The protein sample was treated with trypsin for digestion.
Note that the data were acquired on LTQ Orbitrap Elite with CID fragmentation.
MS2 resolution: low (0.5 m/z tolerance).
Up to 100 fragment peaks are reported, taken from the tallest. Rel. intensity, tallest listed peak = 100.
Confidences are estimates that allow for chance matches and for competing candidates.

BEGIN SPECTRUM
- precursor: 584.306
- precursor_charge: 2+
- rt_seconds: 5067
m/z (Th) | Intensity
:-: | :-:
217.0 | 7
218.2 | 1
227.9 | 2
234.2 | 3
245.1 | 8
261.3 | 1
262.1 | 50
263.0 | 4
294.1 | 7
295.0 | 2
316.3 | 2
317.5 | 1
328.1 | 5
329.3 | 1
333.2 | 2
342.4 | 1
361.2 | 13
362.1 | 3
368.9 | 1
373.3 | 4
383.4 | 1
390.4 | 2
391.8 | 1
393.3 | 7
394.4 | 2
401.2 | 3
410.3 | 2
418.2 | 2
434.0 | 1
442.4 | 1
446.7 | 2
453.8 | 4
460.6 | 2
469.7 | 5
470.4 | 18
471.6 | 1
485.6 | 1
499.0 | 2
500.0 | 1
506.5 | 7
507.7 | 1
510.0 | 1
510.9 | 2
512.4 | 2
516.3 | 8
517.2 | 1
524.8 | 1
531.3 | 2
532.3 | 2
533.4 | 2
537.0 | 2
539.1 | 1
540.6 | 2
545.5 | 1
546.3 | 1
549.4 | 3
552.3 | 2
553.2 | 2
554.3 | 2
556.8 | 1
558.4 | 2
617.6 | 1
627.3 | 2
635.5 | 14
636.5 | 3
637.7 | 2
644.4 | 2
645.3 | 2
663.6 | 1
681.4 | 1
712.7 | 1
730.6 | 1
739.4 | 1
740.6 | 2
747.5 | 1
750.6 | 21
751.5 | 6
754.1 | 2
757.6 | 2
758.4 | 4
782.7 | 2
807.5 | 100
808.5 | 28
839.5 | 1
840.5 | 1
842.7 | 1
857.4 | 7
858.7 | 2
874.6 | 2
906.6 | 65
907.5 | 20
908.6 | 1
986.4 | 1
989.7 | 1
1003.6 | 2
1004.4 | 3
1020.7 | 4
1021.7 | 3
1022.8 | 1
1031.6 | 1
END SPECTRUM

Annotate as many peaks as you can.
| m/z | ion |
|---|---|
| 294.1 | y2 +FK |
| 393.3 | y3 +V |
| 506.5 | y4 +I |
| 635.5 | y5 +E |
| 750.6 | y6 +D |
| 807.5 | y7 +G |
| 906.6 | y8 +V |
| 453.8 | y8^2 |
| 1020.7 | y9 +N |
| 510.9 | y9^2 |
| 262.1 | b2 +FN |
| 361.2 | b3 +V |
| 874.6 | b8 |
| 245.1 | b2-NH3 |
| 401.2 | b4-NH3 |
| 516.3 | b5-NH3 |
| 645.3 | b6-NH3 |
| 758.4 | b7-NH3 |
| 857.4 | b8-NH3 |
| 1004.4 | b9-NH3 |
| 234.2 | a2 |
| 362.1 | b3 13C |
| 394.4 | y3 13C |
| 507.7 | y4 13C |
| 517.2 | b5-NH3 13C |
| 636.5 | y5 13C |
| 751.5 | y6 13C |
| 808.5 | y7 13C |
| 907.5 | y8 13C |

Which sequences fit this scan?
FNVGDEIVFK
Probability: 99%
Lower-ranked matches: nothing close